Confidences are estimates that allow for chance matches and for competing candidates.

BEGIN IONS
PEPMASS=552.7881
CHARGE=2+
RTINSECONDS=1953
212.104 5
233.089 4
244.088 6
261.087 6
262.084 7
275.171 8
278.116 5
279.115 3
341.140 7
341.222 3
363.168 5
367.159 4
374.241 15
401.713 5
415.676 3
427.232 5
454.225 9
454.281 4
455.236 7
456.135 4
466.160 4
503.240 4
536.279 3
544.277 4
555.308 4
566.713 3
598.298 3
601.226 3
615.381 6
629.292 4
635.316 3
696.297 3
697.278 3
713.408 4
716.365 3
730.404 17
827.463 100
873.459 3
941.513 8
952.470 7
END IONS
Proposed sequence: YNPDQIVAGK (prob. 0.99)
Mods: none
Formula: C49H77N13O16
Share of listed intensity explained: 59%
Bond coverage: 6 of 9
Source protein: Xylose isomerase (xylA, A5FID3)
Species: Flavobacterium johnsoniae
Observed mass: 1103.562 Da
Specificity: one end was not made by the enzyme
Peak assignments: 212.104 internal NP, 261.087 b_2-NH3, 275.171 y_3, 278.116 b_2, 374.241 y_4, 544.277 prec-NH3++, 601.226 b_5-NH3, 615.381 y_6, 730.404 y_7, 827.463 y_8, 941.513 y_9

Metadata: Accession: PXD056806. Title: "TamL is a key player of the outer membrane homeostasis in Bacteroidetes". Biological source: Flavobacterium johnsoniae. Experimental condition: medium: CYE medium. Protein digestion was performed with trypsin. Run on timsTOF Pro.